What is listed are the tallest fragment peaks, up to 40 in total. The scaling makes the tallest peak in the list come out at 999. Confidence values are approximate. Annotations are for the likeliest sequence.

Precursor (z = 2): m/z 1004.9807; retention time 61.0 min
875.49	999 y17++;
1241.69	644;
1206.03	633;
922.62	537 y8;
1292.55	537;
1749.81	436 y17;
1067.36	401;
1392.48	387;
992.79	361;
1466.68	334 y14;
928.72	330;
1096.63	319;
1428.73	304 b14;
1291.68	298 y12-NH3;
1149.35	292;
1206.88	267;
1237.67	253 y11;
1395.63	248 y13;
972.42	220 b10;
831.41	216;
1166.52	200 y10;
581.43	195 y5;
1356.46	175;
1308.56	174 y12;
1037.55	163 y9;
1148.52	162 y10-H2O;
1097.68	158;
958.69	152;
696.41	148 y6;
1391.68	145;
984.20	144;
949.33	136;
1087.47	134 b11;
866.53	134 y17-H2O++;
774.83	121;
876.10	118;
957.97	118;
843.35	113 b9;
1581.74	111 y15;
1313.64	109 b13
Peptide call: MKPADASAAEDLLDAEAYK (99%)
PTMs: none
Formula: C86H137N21O32S
Calculated monoisotopic mass: 2007.9459 Da
Intensity explained: 48%
Backbone bonds with an ion: 11 of 18
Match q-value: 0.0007
Protein match: Glycine cleavage system H protein (gcvH, Q8A4S8)
Location: 103-121
Organism: Bacteroides thetaiotaomicron
Measured neutral mass: 2007.947 Da
Order not shown by the fragments: M1-K2, P3-A4, A15-K19

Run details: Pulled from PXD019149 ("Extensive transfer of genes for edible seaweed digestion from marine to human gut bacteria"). organism=Bacteroides thetaiotaomicron. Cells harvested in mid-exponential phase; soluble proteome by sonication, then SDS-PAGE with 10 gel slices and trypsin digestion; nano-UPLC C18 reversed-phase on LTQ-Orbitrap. Protease for the digest: trypsin. Peptides were fragmented with CID and the spectra were recorded on LTQ Orbitrap Classic. Low-resolution MS/MS; allow 0.5 m/z on fragment masses.